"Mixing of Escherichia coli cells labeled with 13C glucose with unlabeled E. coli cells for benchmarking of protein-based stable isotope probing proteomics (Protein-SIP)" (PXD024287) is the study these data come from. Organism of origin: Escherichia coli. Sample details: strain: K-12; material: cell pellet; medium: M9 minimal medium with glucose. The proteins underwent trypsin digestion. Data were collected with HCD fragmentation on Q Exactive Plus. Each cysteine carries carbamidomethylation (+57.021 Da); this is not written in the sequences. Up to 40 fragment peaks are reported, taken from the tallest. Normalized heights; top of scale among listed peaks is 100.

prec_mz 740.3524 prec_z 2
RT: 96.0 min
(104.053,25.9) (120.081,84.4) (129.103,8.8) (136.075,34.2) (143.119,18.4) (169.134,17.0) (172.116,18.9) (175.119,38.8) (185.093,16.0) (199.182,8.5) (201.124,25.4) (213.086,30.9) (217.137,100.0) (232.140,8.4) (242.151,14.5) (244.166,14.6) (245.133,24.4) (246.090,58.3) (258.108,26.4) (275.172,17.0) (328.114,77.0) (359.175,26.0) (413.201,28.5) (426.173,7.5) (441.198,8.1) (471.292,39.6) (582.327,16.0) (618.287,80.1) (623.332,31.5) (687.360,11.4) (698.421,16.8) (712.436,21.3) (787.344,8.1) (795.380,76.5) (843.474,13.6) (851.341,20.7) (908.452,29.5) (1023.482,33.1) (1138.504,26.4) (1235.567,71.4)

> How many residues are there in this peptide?
Number of residues: 12.

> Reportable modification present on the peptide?
No reportable modification.

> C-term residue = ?
Arginine, R.

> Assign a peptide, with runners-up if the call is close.
MLPDDIGDWYVR
Confidence: 0.99
Alternatives: none

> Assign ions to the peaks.
immonium M (104.053); immonium Y (136.075); y1 (175.119); int PD-CO (185.093); int PD (213.086); a2 (217.137); b2 (245.133); int PDD (328.114); int LPDD (441.198); y10²⁺ (618.287); y4 (623.332); y6 (795.380); y7 (908.452); y8 (1023.482); y9 (1138.504); y10 (1235.567)

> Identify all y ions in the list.
y1, y4, y6, y7, y8, y9 and y10.

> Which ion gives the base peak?
m/z: 217.137 | Ion: a2 | Description: the first 2 residues (ML), charge 1+, minus CO

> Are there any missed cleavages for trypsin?
Count: 0.